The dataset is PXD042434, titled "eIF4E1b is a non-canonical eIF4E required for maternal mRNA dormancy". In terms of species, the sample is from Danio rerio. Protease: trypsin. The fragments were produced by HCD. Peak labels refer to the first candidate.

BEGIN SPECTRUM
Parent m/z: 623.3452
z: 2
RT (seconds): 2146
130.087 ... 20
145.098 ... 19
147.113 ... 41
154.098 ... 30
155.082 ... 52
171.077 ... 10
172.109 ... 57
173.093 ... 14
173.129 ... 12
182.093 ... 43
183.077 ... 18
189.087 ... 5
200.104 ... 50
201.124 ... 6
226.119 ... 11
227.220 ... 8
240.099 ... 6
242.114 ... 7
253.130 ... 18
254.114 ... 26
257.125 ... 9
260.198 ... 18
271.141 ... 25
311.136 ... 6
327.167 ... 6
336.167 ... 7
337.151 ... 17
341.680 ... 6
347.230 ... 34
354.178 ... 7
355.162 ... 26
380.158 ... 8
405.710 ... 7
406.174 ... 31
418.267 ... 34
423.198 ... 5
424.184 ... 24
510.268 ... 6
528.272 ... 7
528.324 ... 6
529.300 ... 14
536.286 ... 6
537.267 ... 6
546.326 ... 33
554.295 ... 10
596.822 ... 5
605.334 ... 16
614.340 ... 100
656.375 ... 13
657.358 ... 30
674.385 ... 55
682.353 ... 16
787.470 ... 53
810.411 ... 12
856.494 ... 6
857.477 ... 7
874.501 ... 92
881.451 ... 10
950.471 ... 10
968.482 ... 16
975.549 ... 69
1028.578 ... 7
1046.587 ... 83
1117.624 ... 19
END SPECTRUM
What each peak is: y1 +K at 147.11 | y2 +L at 260.20 | y3 +S at 347.23 | y4 +A at 418.27 | y5 +Q at 546.33 | y6 +Q at 674.39 | y7 +L at 787.47 | y8 +S at 874.50 | y9 +T at 975.55 | y10 +A at 1046.59 | y11 +A at 1117.62 | b2 +QA at 200.10 | b3 +A at 271.14 | y1-NH3 at 130.09 | y5-NH3 at 529.30 | y6-H2O at 656.38 | y6-NH3 at 657.36 | y8-H2O at 856.49 | y8-NH3 at 857.48 | y10-H2O at 1028.58 | b2-H2O at 182.09 | b2-NH3 at 183.08 | b3-H2O at 253.13 | b3-NH3 at 254.11 | b4-H2O at 354.18 | b4-NH3 at 355.16 | b6-H2O at 554.30 | b7-H2O at 682.35 | b8-H2O at 810.41 | b9-H2O at 881.45 | b10-H2O at 968.48 | a2 at 172.11 | p-H2O 2+ at 614.34 | int. AT-CO at 145.10 | int. AT-H2O at 155.08 | int. TS-H2O at 171.08 | int. AT at 173.09 | int. SL-CO at 173.13 | int. TS at 189.09 | int. SL at 201.12 | int. QQ at 257.13
Proposed peptides:
1. QAATSLQQASLK (confident, 99%)
Mods: none
Precursor mass error: +2.7 ppm
Matched intensity: 83%
Backbone bonds with an ion: 11 of 11
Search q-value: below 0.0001
Protein match: Stress-70 protein, mitochondrial (hspa9, Q5XJ12)
Protein's organism: Danio rerio
Precursor neutral mass: 1244.676 Da
Residues the ladder does not order: none